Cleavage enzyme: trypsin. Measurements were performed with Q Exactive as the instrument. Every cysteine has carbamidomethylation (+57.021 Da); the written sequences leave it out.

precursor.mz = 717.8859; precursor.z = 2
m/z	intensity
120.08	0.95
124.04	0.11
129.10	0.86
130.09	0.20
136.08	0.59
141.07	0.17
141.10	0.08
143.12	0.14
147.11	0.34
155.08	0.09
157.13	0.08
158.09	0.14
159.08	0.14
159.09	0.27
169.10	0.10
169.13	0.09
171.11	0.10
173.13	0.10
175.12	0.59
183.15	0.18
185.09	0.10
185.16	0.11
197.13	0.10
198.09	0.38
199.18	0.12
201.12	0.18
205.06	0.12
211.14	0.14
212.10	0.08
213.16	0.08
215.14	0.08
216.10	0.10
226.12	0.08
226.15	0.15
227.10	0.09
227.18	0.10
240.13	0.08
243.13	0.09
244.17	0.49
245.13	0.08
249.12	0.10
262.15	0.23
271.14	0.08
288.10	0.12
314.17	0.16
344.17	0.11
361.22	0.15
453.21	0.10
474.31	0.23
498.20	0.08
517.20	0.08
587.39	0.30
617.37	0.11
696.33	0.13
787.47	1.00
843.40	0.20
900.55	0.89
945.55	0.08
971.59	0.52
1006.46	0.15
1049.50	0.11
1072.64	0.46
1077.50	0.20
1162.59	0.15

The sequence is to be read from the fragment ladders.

The precursor sits at m/z 717.8859 with charge 2+, so the neutral mass is 1433.757 Da.

Start at 19.018 (water plus a proton) and follow the y series from the C-terminus:
y1 175.12: +156.10 = R
y2 262.15: +87.03 = S
y3 361.22: +99.07 = V
y4 474.31: +113.09 = L/I
y5 587.39: +113.08 = L/I
y7 787.47: +200.08 = a mass that would fit A + E
y8 900.55: +113.08 = L/I
y9 971.59: +71.04 = A
y10 1072.64: +101.05 = T
Gap from the last y ion to MH+: 362.12 = an open gap

b-ion ladder, read starting at the N-terminus, from a single proton (1.007):
b2 159.08: +158.07 = a mass that would fit A + S, or G + T
b3 216.10: +57.02 = G

Between the cleavages of b 216.10 and y 1072.64, by the precursor mass: 147.03 = M(+15.99)

These singly charged ions give only part of the sequence: (158.07 Da)GM[Oxidation]TAL(200.08 Da)LLVSR. Read L as L or I.

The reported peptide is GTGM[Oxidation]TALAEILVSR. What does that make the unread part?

158.07 = GT (calculated 158.069)
200.08 = AE (calculated 200.080)
The peptide's calculated mass is 1433.755 Da.

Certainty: secure
What each peak is: {"y7": 787.47, "y8": 900.55, "y1": 175.12, "y9": 971.59, "y10": 1072.64, "b3-H2O": 198.09, "y5": 587.39, "y2": 262.15, "y4": 474.31, "b2-H2O": 141.07, "int. LAE": 314.17, "y3": 361.22, "b2": 159.08, "y1-NH3": 158.09, "b3": 216.10, "y2-NH3": 245.13, "b6-H2O": 517.20}